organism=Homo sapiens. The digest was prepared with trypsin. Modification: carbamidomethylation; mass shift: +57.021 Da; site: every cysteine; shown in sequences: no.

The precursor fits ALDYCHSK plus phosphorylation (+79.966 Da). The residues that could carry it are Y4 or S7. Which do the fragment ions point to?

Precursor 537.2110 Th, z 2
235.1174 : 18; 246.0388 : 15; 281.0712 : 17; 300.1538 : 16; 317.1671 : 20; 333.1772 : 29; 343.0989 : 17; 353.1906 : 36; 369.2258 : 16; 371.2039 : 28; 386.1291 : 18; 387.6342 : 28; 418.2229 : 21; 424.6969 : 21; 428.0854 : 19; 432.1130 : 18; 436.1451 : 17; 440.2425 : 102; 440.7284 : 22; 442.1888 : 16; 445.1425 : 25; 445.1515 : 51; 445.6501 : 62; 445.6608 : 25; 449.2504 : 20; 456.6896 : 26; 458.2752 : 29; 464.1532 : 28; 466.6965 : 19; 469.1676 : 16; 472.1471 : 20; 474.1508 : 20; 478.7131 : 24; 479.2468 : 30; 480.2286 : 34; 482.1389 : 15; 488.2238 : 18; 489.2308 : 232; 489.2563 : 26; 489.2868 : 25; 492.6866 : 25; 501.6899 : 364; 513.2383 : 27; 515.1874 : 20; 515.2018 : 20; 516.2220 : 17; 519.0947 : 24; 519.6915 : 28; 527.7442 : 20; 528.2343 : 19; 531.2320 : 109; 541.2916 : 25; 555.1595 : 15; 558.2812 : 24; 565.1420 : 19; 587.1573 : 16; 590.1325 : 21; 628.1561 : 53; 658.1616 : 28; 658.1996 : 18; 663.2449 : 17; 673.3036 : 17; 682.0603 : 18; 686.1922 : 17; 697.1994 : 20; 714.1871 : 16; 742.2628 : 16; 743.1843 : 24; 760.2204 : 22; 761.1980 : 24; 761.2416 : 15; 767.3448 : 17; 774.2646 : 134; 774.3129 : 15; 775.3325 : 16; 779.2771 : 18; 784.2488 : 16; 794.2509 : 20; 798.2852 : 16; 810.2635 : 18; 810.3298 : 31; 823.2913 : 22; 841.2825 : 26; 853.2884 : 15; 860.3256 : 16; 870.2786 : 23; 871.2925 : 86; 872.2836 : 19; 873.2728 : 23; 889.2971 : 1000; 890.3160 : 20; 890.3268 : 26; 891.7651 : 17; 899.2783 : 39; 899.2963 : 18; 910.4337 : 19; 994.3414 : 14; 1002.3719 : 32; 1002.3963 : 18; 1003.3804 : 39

Y4 bears the modification, and the peptide is ALDY[+79.9663]CHSK. When tested against y3 at 371.2039 and y4 at 531.2320, the placement at Y4 holds and the placement at S7 does not.

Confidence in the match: 0.99
Marked peaks:
y3	371.2039
y4	531.2320
y5	774.2646
y5^2+	387.6342
y6	889.2971
y6^2+	445.1515
y7	1002.3719
y7^2+	501.6899
b3	300.1538
b7^2+	464.1532
y3-H2O	353.1906
y6-H2O	871.2925
y6-H2O^2+	436.1451
y7-H2O^2+	492.6866
precursor-H3PO4^2+	488.2238
int. LDY[+79.9663]	472.1471
int. DY[+79.9663]C	519.0947
int. Y[+79.9663]CHS	628.1561
y7 13C	1003.3804